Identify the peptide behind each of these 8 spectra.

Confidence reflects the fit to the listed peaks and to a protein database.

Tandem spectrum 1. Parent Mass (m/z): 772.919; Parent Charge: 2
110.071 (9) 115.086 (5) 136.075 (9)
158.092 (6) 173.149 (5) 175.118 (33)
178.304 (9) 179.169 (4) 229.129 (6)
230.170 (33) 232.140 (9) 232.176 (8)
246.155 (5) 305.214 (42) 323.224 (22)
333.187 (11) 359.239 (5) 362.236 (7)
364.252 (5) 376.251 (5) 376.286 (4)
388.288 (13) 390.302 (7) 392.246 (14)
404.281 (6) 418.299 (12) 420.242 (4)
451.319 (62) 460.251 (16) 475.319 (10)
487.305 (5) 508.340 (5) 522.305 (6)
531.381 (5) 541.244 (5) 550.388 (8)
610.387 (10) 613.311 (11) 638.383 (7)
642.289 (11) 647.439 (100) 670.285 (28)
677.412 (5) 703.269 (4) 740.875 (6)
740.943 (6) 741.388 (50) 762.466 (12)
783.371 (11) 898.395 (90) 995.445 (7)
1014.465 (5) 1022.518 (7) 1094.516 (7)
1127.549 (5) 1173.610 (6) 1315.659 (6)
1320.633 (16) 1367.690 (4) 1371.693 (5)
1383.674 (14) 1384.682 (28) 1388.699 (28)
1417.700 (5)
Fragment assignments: y1 (451.319); y2 (550.388); y3 (647.439); y4 (762.466); b1 (392.246); b2 (541.244); b3 (670.285); b4 (783.371); b5 (898.395); b6 (995.445); b7 (1094.516); a1 (364.252); a3 (642.289); intact tag (305.214)
Possible identities:
* [+304.2071]-SC[+45.9877]EIDPVK[+304.2071]: 90%

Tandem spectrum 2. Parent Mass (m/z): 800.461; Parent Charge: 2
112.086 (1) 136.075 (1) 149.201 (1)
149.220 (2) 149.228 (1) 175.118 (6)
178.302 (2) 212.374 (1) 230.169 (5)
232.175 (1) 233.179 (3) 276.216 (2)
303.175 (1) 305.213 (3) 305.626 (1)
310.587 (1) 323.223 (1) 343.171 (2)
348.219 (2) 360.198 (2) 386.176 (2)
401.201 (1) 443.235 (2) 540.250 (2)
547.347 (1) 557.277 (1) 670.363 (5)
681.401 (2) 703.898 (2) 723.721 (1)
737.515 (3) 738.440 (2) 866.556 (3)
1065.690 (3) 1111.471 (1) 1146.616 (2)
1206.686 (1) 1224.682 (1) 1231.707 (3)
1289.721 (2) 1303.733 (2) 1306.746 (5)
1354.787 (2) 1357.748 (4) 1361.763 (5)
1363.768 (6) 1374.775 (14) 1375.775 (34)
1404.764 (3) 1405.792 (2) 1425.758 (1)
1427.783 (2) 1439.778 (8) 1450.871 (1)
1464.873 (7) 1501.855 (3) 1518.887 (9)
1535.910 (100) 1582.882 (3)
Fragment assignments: y1 (175.118); y2 (303.175); y3 (360.198); b1 (737.515); b2 (866.556); b4^2+ (547.347); y3-NH3 (343.171); y4-CH4SO (443.235); y5-CH4SO (557.277); y6-CH4SO (670.363); Imm-R-NH3 (112.086); intact tag (305.213)
Possible identities:
* [+304.2071]-K[+304.2071]ELNM[+15.9949]GQR: 90%

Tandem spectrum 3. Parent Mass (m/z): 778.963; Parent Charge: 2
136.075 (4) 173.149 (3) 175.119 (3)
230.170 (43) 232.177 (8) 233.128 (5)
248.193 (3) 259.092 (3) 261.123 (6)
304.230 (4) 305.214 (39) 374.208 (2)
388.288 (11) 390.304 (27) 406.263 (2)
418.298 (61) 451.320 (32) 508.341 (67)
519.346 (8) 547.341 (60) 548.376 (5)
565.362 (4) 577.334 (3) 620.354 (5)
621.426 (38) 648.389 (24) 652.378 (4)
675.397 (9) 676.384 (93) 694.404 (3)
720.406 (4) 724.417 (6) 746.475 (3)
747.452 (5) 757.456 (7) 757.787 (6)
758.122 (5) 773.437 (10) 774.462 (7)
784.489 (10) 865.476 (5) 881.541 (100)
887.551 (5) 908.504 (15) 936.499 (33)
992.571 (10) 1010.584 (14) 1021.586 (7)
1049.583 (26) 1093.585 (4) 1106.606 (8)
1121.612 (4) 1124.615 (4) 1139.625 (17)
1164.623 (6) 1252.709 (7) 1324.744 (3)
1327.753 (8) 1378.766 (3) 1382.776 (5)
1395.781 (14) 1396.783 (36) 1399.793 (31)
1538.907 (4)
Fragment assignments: y1 (451.320); y2 (508.341); y3 (621.426); y4 (784.489); y5 (881.541); y6 (1010.584); y7 (1139.625); b1 (418.298); b2 (547.341); b3 (676.384); b4 (773.437); b5 (936.499); b6 (1049.583); b7 (1106.606); y6-H2O (992.571); y7-H2O (1121.612); a1 (390.304); a2 (519.346); a3 (648.389); a5 (908.504); a6 (1021.586); internal-PY-CO (233.128); internal-EE (259.092); internal-PY (261.123); internal-PYL (374.208); Imm-Y (136.075); intact tag (305.214)
Possible identities:
* [+304.2071]-LEEPYLGK[+304.2071]: 99%

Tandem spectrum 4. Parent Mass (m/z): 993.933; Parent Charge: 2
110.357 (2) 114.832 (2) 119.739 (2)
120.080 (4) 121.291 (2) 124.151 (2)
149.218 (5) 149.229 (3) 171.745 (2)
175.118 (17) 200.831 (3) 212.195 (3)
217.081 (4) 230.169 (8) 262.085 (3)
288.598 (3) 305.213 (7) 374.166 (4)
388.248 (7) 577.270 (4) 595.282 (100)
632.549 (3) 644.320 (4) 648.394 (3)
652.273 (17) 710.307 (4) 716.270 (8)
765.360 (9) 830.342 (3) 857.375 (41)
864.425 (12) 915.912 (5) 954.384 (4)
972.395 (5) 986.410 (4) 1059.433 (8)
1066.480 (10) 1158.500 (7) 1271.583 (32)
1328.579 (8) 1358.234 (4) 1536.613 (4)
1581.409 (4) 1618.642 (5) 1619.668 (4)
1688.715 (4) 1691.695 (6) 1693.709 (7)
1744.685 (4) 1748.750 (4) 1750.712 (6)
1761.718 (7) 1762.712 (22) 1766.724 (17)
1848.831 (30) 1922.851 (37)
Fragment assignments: y1 (175.118); y5 (595.282); y6 (710.307); y7 (857.375); y8 (972.395); y9 (1059.433); y10 (1158.500); y11 (1271.583); b3 (716.270); y3-NH3 (374.166); y5-H2O (577.270); y8-H2O (954.384); b3-CH4SO (652.273); b4-CH4SO (765.360); b5-CH4SO (864.425); b7-CH4SO (1066.480); b9-CH4SO (1328.579); internal-SE (217.081); Imm-F (120.080); intact tag (305.213)
Possible identities:
* [+304.2071]-M[+15.9949]C[+45.9877]DLVSDFDGFSER: 90%

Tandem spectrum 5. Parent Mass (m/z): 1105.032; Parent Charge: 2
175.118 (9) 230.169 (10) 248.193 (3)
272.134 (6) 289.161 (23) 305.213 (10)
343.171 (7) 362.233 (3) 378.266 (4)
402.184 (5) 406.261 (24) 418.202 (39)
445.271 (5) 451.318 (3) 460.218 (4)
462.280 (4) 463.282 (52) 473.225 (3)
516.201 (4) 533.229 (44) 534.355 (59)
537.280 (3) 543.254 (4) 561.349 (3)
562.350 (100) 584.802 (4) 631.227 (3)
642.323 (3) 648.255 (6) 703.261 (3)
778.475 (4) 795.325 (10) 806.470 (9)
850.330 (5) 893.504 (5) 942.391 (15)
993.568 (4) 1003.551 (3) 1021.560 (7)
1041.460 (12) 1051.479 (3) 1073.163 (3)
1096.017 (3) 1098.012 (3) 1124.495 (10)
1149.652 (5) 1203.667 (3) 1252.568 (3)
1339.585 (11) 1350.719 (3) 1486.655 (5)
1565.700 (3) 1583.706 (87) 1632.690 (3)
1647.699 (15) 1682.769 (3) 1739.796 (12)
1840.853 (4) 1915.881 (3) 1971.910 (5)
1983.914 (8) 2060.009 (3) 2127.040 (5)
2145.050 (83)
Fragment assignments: y1 (175.118); y2 (289.161); y3 (418.202); y4 (533.229); y5 (648.255); y6 (795.325); y7 (942.391); y8 (1041.460); y13 (1647.699); b1 (406.261); b2 (463.282); b3 (562.350); b5 (806.470); b6 (893.504); b7 (1021.560); y2-NH3 (272.134); y4-NH3 (516.201); y5-NH3 (631.227); y9-CH4SO (1124.495); y11-CH4SO (1339.585); y12-CH4SO (1486.655); y13-CH4SO (1583.706); y14-CH4SO (1682.769); y15-CH4SO (1739.796); b2-H2O (445.271); b7-H2O (1003.551); b9-CH4SO (1203.667); a1 (378.266); a3 (534.355); a5 (778.475); a7 (993.568); precursor-H2O^2+ (1096.017); internal-PFSQ (460.218); intact tag (305.213)
Possible identities:
* [+304.2071]-TGVPFSQM[+15.9949]VFFDDENR: 99%

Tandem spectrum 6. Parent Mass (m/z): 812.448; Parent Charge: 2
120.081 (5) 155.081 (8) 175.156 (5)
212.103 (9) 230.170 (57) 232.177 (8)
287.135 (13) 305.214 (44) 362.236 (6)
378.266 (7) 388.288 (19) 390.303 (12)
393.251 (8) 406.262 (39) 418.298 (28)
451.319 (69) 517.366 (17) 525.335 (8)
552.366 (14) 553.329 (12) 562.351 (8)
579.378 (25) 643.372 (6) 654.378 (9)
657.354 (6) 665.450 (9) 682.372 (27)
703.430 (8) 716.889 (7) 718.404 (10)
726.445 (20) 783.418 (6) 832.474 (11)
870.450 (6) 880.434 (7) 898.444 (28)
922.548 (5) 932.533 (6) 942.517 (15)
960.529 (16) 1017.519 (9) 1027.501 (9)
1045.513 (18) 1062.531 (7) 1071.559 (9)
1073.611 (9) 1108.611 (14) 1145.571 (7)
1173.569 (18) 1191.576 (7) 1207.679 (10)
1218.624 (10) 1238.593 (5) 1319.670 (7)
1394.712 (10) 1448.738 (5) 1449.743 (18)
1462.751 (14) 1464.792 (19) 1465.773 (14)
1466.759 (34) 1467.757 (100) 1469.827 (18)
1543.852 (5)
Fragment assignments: y1 (451.319); y2 (579.378); y3 (726.445); y5 (942.517); y6 (1071.559); y7 (1218.624); b1 (406.262); b2 (553.329); b3 (682.372); b5 (898.444); b6 (1045.513); b7 (1173.569); y2-NH3 (562.351); b5-H2O (880.434); b6-H2O (1027.501); a1 (378.266); a2 (525.335); a3 (654.378); a5 (870.450); a6 (1017.519); a7 (1145.571); Imm-F (120.081); intact tag (305.214)
Possible identities:
* [+304.2071]-TFEESFQK[+304.2071]: 99%

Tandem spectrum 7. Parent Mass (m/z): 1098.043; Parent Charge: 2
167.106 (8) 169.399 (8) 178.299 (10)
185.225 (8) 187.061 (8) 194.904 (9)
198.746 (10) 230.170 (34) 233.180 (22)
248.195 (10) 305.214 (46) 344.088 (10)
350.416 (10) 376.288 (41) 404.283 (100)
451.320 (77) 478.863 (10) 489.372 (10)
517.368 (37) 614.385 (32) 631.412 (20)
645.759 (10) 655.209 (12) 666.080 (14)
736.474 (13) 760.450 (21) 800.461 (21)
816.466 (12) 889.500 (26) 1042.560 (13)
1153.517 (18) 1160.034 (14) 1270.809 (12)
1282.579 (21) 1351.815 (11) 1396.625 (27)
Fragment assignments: y1 (451.320); y2 (614.385); y3 (800.461); y5 (1042.560); b1 (404.283); b2 (517.368); b3 (631.412); b4 (760.450); b5 (889.500); b7 (1153.517); a1 (376.288); a2 (489.372); intact tag (305.214)
Possible identities:
* [+304.2071]-VLNEEC[+45.9877]DQNWYK[+304.2071]: 90%

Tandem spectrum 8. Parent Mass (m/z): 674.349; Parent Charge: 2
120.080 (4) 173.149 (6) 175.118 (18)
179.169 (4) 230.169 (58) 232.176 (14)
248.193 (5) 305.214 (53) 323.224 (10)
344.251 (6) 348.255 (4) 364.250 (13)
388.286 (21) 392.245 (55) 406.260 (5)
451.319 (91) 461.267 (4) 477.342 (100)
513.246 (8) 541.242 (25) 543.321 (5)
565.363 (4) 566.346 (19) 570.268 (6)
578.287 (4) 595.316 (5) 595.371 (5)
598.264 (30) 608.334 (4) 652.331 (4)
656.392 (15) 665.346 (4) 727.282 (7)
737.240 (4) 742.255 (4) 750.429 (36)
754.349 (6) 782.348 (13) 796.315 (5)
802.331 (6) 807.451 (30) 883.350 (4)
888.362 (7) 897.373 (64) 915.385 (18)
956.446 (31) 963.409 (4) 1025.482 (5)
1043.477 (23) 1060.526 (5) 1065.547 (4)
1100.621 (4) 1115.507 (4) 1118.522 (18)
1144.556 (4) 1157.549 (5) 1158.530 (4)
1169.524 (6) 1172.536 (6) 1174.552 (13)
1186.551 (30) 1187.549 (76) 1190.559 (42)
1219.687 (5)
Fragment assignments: y1 (451.319); y2 (566.346); y4 (750.429); y5 (807.451); y6 (956.446); b1 (392.245); b2 (541.242); b3 (598.264); b5 (782.348); b6 (897.373); a1 (364.250); a2 (513.246); a3 (570.268); a5 (754.349); precursor-H2O^2+ (665.346); intact tag (305.214)
Possible identities:
* [+304.2071]-SC[+45.9877]GPSDK[+304.2071]: 90%

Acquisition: The analysed material came from Mus musculus. Enzyme: trypsin. These spectra were measured on Orbitrap Fusion Lumos.